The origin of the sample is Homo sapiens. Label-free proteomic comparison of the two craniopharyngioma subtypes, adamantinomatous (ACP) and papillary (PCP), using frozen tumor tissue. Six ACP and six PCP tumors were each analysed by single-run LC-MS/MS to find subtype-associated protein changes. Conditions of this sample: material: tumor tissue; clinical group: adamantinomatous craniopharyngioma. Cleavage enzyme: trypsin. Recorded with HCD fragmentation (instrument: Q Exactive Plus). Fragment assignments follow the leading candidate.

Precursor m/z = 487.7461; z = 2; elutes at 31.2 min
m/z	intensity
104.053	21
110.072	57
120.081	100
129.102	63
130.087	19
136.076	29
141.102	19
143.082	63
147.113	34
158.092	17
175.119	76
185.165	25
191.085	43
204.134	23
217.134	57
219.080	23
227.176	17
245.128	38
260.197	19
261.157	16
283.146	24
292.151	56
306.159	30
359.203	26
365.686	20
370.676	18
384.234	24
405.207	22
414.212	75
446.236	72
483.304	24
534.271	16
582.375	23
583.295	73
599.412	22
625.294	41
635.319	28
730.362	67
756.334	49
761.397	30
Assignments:
* 110.072 = imm H
* 120.081 = imm F
* 158.092 = y1-NH3
* 175.119 = y1
* 217.134 = a2
* 245.128 = b2
* 283.146 = y5-H2O(2+)
* 292.151 = y5(2+)
* 359.203 = y3
* 365.686 = y6(2+)
* 405.207 = y7-H2O(2+)
* 414.212 = y7(2+)
* 446.236 = y4
* 583.295 = y5
* 730.362 = y6
First choice: FPFHSPSR
How sure: 0.99
Modified residues: none
Error: +0.7 ppm
Bonds covered: 6 of 7
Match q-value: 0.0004
Measured neutral mass: 973.478 Da
Peptide ends: one end was not made by the enzyme
Residues whose order the peaks leave open: P6-S7